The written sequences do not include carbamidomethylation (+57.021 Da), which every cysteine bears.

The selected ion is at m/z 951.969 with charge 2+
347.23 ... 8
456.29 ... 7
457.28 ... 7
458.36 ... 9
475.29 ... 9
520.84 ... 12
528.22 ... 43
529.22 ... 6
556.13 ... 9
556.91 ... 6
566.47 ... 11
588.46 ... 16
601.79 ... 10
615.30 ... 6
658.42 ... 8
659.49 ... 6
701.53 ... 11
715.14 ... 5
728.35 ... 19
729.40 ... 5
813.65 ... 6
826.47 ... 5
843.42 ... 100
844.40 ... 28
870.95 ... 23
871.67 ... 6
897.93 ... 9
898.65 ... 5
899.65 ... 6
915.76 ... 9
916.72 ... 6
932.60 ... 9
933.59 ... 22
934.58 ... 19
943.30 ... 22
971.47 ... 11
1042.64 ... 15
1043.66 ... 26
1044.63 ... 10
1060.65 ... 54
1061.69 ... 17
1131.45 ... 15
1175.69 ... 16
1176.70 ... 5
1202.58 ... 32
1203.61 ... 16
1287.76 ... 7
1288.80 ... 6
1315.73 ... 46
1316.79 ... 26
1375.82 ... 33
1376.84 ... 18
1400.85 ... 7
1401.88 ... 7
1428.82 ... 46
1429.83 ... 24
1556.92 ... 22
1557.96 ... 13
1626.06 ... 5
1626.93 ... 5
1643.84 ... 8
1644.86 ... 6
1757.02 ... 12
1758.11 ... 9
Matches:
1. [Formyl]-GNRGDSIDQCALIQSIK	0.85
2. something else	0.15
Calculated monoisotopic mass: 1901.9265 Da
Precursor neutral mass: 1901.923 Da
Annotated peaks:
y3: 347.23
y4-H2O: 457.28
y4-NH3: 458.36
y4: 475.29
b5: 528.22
b5 13C: 529.22
b10²⁺: 566.47
y5: 588.46
b11²⁺: 601.79
b6: 615.30
b12²⁺: 658.42
y6: 701.53
b13²⁺: 715.14
b7: 728.35
b7 13C: 729.40
b8-NH3: 826.47
b8: 843.42
b8 13C: 844.40
y8: 932.60
precursor-H2O²⁺: 943.30
b9: 971.47
y9-H2O: 1042.64
y9-NH3: 1043.66
y9-NH3 13C: 1044.63
y9: 1060.65
y9 13C: 1061.69
b10: 1131.45
y10: 1175.69
y10 13C: 1176.70
b11: 1202.58
b11 13C: 1203.61
b12: 1315.73
b12 13C: 1316.79
y12: 1375.82
y12 13C: 1376.84
b13: 1428.82
b13 13C: 1429.83
b14: 1556.92
b14 13C: 1557.96
b15: 1643.84
b15 13C: 1644.86
b16: 1757.02
b16 13C: 1758.11

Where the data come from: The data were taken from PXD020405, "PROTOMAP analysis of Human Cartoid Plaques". The sample originates from Homo sapiens. Recorded for this sample: material: carotid atherosclerotic plaque tissue; clinical group: carotid atherosclerosis; method: SDS-PAGE in-gel tryptic digest, label-free LC-MS/MS; fraction: gel band 1. The proteins had been digested by trypsin. For these spectra the fragmentation method was CID. Expect fragment mass errors of up to 0.5 m/z.